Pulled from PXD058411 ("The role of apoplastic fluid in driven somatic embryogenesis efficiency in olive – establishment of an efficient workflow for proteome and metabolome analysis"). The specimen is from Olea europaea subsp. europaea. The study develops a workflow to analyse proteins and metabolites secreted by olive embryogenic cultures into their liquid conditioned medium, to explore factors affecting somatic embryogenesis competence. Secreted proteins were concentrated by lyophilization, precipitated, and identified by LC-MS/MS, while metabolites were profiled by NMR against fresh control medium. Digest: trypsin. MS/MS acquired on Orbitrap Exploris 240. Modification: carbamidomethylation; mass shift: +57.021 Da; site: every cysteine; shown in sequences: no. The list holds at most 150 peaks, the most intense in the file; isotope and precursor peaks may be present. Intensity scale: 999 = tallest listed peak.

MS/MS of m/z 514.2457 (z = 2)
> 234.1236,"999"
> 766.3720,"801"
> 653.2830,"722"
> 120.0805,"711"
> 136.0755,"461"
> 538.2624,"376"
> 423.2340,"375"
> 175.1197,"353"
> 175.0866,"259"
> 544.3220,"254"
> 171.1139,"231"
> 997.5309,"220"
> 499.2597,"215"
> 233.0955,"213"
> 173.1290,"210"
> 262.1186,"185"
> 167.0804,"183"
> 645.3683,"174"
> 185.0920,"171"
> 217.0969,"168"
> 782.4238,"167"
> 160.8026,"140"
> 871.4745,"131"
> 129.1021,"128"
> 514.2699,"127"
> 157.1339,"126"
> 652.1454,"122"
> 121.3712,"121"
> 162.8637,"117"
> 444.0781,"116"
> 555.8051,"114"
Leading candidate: NFIDDFTR
Confidence: 0.99
PTMs: none | Chemical formula: C46H66N12O15 | Bonds covered: 5 of 7 | Protein: non-specific serine/threonine protein kinase (OLEA9_A078573, A0A8S0TZH1) | Protein positions: 376-383 | Order taken from the database: N1-F2, F6-T7
Peaks accounted for:
234.1236,a2
766.3720,y6
653.2830,y5
120.0805,immonium F
538.2624,y4
423.2340,y3
175.1197,y1
262.1186,b2